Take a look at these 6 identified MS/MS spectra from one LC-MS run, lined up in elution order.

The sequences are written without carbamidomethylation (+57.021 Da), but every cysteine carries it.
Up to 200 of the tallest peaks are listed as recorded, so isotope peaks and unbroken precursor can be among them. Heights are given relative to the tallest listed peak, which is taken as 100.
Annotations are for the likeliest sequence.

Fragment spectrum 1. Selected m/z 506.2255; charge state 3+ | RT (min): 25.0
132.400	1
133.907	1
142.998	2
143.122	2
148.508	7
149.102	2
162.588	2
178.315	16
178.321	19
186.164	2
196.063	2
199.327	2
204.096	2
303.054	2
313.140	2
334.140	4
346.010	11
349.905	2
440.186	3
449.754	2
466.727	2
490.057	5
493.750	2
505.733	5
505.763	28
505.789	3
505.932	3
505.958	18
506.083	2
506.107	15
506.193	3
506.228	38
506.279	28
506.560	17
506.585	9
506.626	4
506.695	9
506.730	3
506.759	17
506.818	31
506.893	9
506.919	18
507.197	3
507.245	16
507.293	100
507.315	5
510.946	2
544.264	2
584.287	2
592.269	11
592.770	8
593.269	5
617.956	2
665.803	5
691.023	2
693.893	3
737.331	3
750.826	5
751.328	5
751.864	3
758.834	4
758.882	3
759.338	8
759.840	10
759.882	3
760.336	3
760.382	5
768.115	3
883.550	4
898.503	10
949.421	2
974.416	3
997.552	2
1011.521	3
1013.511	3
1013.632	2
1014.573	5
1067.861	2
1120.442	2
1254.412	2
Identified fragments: precursor(3+) (506.228) | precursor(3+) isotope (506.560) | y11(2+) (592.269) | y11(2+) isotope (592.770) | y11(2+) 2nd isotope (593.269) | y12(2+) (665.803) | precursor(2+) (758.834) | b3 (334.140) | c10 (974.416) | z4 (544.264) | b6(2+) (313.140) | c2 (204.096)
Candidates:
- DAFPGHMSGGEQQR	strong, 85%

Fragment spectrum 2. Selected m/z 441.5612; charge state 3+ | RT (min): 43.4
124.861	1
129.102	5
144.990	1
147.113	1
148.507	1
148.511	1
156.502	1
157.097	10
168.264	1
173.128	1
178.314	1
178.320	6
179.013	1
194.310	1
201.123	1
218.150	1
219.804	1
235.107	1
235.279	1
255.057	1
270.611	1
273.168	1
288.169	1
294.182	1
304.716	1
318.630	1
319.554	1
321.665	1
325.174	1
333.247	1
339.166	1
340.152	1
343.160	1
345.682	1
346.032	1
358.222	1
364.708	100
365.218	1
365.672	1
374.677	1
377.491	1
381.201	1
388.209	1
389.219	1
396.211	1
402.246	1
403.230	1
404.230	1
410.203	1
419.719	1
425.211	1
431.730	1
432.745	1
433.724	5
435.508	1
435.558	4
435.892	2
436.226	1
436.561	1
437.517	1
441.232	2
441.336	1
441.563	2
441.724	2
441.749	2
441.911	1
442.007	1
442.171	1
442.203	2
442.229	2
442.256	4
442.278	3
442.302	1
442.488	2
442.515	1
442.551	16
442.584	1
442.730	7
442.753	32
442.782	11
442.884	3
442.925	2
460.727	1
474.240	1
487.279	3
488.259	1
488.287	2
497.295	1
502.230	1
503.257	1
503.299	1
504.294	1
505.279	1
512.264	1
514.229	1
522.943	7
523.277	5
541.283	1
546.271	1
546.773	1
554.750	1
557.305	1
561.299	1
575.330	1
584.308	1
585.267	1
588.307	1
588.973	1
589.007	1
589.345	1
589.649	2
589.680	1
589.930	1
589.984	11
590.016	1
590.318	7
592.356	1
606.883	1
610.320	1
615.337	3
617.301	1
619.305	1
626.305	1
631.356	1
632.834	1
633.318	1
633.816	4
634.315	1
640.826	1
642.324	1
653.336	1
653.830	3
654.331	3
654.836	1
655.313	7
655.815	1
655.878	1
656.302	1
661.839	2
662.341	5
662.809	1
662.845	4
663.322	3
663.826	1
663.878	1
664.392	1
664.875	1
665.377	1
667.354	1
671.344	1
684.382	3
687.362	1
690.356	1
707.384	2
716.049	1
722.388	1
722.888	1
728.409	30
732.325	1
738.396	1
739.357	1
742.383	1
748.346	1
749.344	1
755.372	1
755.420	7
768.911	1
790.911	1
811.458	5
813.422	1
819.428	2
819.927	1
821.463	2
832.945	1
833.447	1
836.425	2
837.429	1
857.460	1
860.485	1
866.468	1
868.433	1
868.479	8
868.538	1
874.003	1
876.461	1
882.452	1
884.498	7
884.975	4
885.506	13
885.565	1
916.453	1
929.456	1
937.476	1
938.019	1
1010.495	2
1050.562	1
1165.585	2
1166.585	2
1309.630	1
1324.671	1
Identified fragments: precursor-18(3+) (435.558) | c11 (1165.585) | precursor(2+) (661.839) | c8 (836.425) | precursor-18(3+) isotope (435.892) | precursor(3+) (441.563) | c7 (707.384) | c11 isotope (1166.585) | z5 (617.301) | y6 (748.346) | y3 (403.230) | b5 (504.294) | b6 (575.330) | b9(2+) (460.727) | precursor-18(3+) 2nd isotope (436.226) | z4 (488.259) | y11-18(2+) (584.308) | c6 (592.356) | c8 isotope (837.429) | b6(2+) (288.169) | b7 (690.356) | c10 (1050.562) | y6(2+) (374.677) | y6-18(2+) (365.672) | c9 (937.476) | y5 (633.318) | z6 (732.325) | z8 (916.453) | y6 isotope (749.344) | precursor-18(3+) 3rd isotope (436.561) | b8(2+) (410.203) | b7(2+) (345.682)
Candidates:
- HGVPLADETLDR	strong, 90%

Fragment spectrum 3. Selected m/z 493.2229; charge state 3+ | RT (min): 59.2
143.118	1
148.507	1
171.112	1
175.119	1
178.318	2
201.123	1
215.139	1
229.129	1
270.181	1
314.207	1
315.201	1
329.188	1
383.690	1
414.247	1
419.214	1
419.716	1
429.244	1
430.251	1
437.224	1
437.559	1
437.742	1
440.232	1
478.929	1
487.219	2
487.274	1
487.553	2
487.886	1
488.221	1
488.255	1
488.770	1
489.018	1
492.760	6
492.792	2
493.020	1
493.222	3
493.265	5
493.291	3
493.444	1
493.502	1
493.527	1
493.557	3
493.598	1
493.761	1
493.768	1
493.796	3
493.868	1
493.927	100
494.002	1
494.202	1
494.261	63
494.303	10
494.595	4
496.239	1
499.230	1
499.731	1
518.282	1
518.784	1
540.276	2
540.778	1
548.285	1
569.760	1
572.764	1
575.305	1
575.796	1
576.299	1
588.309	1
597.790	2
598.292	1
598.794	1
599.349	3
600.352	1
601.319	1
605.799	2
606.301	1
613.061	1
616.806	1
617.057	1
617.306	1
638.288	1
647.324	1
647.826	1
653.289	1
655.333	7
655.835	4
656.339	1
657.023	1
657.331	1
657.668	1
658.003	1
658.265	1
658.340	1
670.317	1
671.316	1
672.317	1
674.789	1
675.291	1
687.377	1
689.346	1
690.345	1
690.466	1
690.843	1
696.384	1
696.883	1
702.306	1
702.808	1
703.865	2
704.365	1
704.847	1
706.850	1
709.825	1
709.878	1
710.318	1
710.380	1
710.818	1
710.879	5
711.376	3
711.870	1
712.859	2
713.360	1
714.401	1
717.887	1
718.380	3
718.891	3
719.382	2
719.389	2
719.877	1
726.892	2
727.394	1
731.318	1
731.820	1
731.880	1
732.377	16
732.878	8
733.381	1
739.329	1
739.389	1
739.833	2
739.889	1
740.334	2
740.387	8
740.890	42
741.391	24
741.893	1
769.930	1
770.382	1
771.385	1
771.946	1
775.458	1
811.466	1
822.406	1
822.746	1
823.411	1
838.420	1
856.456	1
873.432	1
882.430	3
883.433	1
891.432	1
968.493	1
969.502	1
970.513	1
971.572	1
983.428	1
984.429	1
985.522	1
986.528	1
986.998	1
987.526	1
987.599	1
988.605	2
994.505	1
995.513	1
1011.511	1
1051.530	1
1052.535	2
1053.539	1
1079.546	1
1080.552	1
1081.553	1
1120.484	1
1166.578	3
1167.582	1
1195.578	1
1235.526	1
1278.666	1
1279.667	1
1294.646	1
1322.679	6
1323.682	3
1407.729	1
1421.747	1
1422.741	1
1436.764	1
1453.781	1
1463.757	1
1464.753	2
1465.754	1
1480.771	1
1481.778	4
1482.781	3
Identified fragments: precursor(3+) (493.222) | precursor-18(3+) (487.219) | precursor-18(3+) isotope (487.553) | y9(2+) (499.230) | precursor-18(3+) 2nd isotope (487.886) | precursor(2+) (739.329) | c8 (983.428) | z5 (496.239) | precursor-18(3+) 3rd isotope (488.221) | y8(2+) (419.214) | z11(2+) (638.288) | c5 (658.265) | z8+1 (822.406) | y9(2+) isotope (499.731) | y10(2+) (572.764) | y8(2+) isotope (419.716) | z8+1 isotope (823.411) | c12(2+) (674.789) | c8 isotope (984.429) | c9 (1120.484) | c12(2+) isotope (675.291)
Candidates:
- EGFFCDPIHGGNK	strong, 90%

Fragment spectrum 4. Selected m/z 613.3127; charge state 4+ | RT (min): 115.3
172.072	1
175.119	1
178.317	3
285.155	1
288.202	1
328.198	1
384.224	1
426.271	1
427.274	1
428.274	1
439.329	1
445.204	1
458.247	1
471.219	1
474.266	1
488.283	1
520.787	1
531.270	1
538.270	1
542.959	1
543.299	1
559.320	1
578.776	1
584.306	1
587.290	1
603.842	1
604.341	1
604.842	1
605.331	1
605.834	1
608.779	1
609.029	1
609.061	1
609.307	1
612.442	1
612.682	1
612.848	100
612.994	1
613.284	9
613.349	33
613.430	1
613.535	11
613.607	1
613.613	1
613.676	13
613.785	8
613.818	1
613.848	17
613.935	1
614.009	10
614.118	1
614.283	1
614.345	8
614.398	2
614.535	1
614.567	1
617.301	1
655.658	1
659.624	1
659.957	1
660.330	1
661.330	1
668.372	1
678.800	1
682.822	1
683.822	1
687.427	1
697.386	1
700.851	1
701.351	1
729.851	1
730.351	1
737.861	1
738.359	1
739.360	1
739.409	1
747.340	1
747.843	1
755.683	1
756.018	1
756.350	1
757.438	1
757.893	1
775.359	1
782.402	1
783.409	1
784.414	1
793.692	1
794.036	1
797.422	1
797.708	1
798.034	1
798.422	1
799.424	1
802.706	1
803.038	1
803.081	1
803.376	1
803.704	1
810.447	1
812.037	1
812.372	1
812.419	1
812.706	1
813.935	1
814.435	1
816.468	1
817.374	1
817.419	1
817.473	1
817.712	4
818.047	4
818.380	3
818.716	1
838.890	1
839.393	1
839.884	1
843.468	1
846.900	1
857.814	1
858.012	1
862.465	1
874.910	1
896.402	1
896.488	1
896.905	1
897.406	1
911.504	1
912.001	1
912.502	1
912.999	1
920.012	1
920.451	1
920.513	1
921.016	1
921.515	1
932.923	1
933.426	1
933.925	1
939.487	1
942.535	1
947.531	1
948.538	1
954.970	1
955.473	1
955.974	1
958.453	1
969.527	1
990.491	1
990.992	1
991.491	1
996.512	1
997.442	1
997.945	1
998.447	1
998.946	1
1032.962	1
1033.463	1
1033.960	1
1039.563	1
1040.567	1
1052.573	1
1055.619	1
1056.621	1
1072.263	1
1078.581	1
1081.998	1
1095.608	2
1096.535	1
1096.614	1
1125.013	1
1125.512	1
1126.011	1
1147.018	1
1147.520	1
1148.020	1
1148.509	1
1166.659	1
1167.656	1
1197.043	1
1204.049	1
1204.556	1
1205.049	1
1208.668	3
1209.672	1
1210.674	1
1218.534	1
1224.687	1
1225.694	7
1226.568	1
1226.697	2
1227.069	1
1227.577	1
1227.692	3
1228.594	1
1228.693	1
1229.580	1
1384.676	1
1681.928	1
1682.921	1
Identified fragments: y1 (175.119) | z13(2+) (729.851) | y4 (488.283) | c17(2+) (954.970) | y2 (288.202) | c17(2+) isotope (955.473) | y5 (559.320) | c17(2+) 2nd isotope (955.974) | c18(2+) isotope (990.992) | z13(2+) isotope (730.351) | z15(2+) (846.900) | y13(2+) (737.861) | c18(2+) (990.491) | c18(2+) 2nd isotope (991.491) | y13(2+) isotope (738.359)
Candidates:
- LMAELLAAYNEKEEQASAEALR	strong, 90%

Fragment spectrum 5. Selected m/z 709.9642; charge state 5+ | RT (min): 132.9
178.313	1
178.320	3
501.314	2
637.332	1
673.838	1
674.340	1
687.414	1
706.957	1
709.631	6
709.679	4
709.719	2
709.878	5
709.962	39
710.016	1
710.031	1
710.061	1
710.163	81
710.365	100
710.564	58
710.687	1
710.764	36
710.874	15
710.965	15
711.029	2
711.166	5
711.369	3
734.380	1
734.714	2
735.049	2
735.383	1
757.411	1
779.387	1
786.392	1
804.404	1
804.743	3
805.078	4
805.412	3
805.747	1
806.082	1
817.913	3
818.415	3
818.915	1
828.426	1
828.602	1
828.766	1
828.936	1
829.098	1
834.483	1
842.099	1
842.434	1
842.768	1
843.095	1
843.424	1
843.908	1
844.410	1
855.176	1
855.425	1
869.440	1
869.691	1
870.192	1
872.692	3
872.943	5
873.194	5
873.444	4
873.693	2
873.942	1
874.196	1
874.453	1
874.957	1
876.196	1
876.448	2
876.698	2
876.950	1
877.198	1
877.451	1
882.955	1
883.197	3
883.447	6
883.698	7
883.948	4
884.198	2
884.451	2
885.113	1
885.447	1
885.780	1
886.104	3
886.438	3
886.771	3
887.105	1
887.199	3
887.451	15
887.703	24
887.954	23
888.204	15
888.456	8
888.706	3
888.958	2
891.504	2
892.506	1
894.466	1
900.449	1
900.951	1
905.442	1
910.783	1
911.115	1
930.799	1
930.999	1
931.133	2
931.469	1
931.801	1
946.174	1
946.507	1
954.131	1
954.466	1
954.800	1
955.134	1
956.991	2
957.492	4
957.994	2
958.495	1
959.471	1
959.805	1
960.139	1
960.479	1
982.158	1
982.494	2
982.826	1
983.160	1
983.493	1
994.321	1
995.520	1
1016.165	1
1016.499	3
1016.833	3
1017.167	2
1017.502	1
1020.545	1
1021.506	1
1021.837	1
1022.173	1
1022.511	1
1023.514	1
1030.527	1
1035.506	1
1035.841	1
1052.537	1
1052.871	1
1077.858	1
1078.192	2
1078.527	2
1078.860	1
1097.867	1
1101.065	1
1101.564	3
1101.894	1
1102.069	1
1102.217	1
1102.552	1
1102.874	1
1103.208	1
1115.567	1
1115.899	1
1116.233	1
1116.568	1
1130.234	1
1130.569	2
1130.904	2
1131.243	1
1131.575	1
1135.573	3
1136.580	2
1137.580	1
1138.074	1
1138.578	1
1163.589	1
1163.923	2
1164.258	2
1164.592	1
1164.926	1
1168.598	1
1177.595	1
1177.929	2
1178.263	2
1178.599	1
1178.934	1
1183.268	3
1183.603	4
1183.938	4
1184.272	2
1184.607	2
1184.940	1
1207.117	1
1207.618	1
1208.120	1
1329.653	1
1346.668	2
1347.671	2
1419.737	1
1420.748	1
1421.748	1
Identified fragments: precursor(5+) (709.962) | z21(3+) isotope (805.078) | c18(2+) isotope (957.492) | z21(3+) (804.743) | precursor(4+) (887.199) | z14(2+) (817.913) | c11 (1135.573) | z19(2+) isotope (1101.564) | z27(3+) isotope (1016.499) | z14(2+) isotope (818.415) | z21(3+) 2nd isotope (805.412) | z27(3+) 2nd isotope (1016.833) | c18(2+) (956.991) | c9 (891.504) | z19(3+) isotope (734.714) | c31(3+) 2nd isotope (1130.904) | c18(2+) 2nd isotope (957.994) | c11 isotope (1136.580) | c27(3+) isotope (982.494) | z29(3+) 2nd isotope (1078.527) | c5 (501.314) | c25(3+) isotope (931.133) | z19(3+) 2nd isotope (735.049) | c13 (1346.668) | z27(3+) 3rd isotope (1017.167) | z29(3+) isotope (1078.192) | c31(3+) isotope (1130.569) | c13 isotope (1347.671) | z14(2+) 2nd isotope (818.915) | z19(3+) (734.380) | c11 2nd isotope (1137.580) | z27(3+) (1016.165) | z19(2+) 2nd isotope (1102.069) | c10 (1020.545) | c13(2+) (673.838) | c27(3+) 2nd isotope (982.826) | y27(3+) 2nd isotope (1022.173) | z19(2+) (1101.065) | c9 isotope (892.506) | y25(3+) isotope (959.805) | c31(3+) (1130.234) | c25(3+) 2nd isotope (931.469) | c17(2+) isotope (900.951) | c25(3+) 3rd isotope (931.801) | c16(2+) isotope (844.410) | z21(3+) 3rd isotope (805.747) | z29(3+) 3rd isotope (1078.860) | c23(3+) isotope (842.434) | c25(3+) (930.799) | c31(3+) 3rd isotope (1131.243) | z29(3+) (1077.858) | c11 3rd isotope (1138.578) | z25(3+) 2nd isotope (954.800) | y27(3+) isotope (1021.837) | b13 (1329.653) | c13(2+) isotope (674.340) | c27(3+) (982.158) | c17(2+) (900.449) | c23(3+) 2nd isotope (842.768) | y25(3+) 3rd isotope (960.479) | c27(3+) 3rd isotope (983.160) | y25(3+) 2nd isotope (960.139) | c23(3+) 3rd isotope (843.095) | c16(2+) (843.908) | c18(2+) 3rd isotope (958.495) | z11(2+) (637.332) | y27(3+) 3rd isotope (1022.511) | z17(2+) (995.520) | z25(3+) (954.131) | c15(2+) (779.387) | c7 (687.414) | c23(3+) (842.099) | y25(3+) (959.471) | z25(3+) 3rd isotope (955.134) | c22(3+) (804.404) | z16(2+) (930.999) | z8 (894.466) | z19(3+) 3rd isotope (735.383) | z7 (757.411) | z25(3+) isotope (954.466) | c8 (834.483) | y27(3+) (1021.506) | c19(2+) (1030.527)
Candidates:
- LKGQGSVFGEDNPNPELLFVDHIEHGPLPFSR	very strong, 99%

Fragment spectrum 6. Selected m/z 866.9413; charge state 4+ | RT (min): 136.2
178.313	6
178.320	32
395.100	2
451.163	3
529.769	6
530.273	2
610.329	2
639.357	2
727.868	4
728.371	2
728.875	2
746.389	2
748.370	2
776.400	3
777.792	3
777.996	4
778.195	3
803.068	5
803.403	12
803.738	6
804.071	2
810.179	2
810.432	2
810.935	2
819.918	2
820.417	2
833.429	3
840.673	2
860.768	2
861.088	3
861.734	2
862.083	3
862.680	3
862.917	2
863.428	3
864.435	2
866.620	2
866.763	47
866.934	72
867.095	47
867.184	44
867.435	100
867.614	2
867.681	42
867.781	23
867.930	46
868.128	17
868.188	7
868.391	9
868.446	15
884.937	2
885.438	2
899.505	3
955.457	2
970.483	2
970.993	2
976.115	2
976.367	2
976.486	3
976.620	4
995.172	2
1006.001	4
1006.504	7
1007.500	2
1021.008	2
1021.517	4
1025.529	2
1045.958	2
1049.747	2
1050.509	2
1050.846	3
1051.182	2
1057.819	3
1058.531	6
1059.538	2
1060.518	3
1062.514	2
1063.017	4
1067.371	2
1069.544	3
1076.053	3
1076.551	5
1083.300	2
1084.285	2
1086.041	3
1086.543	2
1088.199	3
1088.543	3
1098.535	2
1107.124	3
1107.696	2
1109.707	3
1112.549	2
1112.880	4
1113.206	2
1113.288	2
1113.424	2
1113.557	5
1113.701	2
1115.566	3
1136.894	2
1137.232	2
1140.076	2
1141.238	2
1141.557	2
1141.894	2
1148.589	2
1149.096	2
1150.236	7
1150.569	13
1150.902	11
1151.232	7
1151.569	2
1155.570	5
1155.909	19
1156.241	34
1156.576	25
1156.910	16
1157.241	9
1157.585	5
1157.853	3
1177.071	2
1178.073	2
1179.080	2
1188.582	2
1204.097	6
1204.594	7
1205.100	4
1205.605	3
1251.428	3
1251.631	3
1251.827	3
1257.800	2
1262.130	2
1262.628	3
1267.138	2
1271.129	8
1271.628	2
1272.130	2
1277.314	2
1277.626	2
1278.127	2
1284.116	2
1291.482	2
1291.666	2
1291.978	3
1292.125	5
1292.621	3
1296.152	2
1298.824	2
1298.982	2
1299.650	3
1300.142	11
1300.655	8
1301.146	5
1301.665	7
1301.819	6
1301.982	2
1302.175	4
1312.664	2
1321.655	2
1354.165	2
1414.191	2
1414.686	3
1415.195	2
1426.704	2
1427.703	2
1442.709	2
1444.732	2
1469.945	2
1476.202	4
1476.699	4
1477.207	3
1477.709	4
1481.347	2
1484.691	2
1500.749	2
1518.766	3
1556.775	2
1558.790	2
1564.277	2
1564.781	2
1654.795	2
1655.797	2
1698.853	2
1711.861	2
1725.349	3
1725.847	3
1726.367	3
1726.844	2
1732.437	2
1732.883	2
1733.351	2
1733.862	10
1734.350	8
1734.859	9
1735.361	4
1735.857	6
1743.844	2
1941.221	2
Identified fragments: precursor(4+) 2nd isotope (867.435) | precursor(4+) (866.934) | precursor(4+) isotope (867.184) | precursor(4+) 3rd isotope (867.681) | b23(3+) isotope (803.403) | y12 (1300.655) | b23(2+) isotope (1204.594) | y12 isotope (1301.665) | b19(2+) isotope (1006.504) | b23(3+) 2nd isotope (803.738) | y10 (1058.531) | b23(2+) (1204.097) | y10(2+) (529.769) | b23(3+) (803.068) | y24(2+) (1292.125) | b11-18 (1076.551) | precursor(3+) (1155.570) | c28(2+) isotope (1476.699) | y14(2+) (727.868) | c28(2+) 3rd isotope (1477.709) | c32(3+) isotope (1112.880) | b19(2+) (1006.001) | c28(2+) (1476.202) | z19(2+) isotope (1021.517) | b23(2+) 2nd isotope (1205.100) | z15(2+) (776.400) | y24(2+) isotope (1292.621) | c9 (899.505) | c28(2+) 2nd isotope (1477.207) | b23(2+) 3rd isotope (1205.605) | precursor-17(4+) (862.680) | z26(2+) isotope (1414.686) | y10(2+) isotope (530.273) | y22-18(2+) (1177.071) | b23(3+) 3rd isotope (804.071) | c32(3+) (1112.549) | z19(2+) (1021.008) | y14(2+) isotope (728.371) | c7 (639.357) | z16 (1698.853) | z26(2+) 2nd isotope (1415.195) | z26(2+) (1414.191) | c26(2+) (1354.165) | c16(2+) (819.918) | c32(3+) 2nd isotope (1113.206) | c16(2+) isotope (820.417) | y21(3+) (748.370) | z27(2+) (1442.709) | y10 isotope (1059.538) | z24(2+) (1284.116) | y14(2+) 2nd isotope (728.875)
Candidates:
- HLGTVGGLFDPQGERGEFIPGLEPEGDETIIGK	strong, 90%

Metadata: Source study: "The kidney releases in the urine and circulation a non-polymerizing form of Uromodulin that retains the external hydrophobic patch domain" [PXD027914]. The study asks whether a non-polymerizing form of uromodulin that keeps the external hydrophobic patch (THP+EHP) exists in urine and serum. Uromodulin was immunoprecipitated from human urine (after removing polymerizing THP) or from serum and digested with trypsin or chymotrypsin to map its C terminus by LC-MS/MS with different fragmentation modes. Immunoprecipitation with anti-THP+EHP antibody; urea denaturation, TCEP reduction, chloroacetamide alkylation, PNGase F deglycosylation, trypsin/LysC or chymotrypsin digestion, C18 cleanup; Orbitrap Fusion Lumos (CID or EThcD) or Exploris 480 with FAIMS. Sample conditions: organism: Homo sapiens; method: Orbitrap Fusion Lumos, trypsin digest, EThcD. Digestion: trypsin. The method of fragmentation was EThcD.